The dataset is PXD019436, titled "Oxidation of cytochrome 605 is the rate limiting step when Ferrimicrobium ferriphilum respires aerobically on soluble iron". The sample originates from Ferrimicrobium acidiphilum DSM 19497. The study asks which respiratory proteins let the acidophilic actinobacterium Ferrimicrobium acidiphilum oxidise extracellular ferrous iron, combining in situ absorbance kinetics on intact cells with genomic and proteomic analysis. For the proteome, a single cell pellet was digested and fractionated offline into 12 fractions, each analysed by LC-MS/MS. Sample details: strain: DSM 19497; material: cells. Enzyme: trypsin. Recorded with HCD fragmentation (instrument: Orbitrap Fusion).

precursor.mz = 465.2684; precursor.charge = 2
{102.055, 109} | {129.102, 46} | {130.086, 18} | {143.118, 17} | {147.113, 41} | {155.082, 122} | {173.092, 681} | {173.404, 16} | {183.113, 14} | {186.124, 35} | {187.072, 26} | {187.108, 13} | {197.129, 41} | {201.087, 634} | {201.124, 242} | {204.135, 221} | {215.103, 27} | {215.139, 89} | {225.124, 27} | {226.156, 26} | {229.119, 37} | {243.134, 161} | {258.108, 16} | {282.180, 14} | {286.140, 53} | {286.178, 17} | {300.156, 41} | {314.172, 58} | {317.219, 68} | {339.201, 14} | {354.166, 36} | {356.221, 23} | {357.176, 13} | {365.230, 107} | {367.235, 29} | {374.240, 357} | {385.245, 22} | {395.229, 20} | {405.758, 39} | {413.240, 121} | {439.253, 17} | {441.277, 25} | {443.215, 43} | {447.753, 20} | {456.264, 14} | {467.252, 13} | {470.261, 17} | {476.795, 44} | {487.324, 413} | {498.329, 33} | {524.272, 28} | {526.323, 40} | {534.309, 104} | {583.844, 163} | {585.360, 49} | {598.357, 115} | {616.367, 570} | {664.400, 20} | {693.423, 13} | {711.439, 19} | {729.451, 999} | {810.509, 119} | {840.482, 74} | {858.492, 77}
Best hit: AEIEIGIGK
Match confidence: almost certain
Formula: C41H72N10O14 | Calculated monoisotopic mass: 928.5229 Da | Bonds covered: 8 of 8 | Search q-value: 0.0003 | Neutral mass: 928.522 Da
Annotated peaks:
* 147.113 = y1
* 204.135 = y2
* 317.219 = y3
* 374.240 = y4
* 487.324 = y5
* 616.367 = y6
* 729.451 = y7
* 365.230 = y7^2
* 858.492 = y8
* 201.087 = b2
* 314.172 = b3
* 443.215 = b4
* 129.102 = y1-H2O
* 130.086 = y1-NH3
* 186.124 = y2-H2O
* 187.108 = y2-NH3
* 598.357 = y6-H2O
* 711.439 = y7-H2O
* 356.221 = y7-H2O^2
* 840.482 = y8-H2O
* 173.092 = a2
* 286.178 = a3
* 456.264 = p-H2O^2
* 215.139 = int. EI-CO
* 225.124 = int. EI-H2O
* 243.134 = int. EI
* 300.156 = int. EIG
* 413.240 = int. IEIG
* 102.055 = E immonium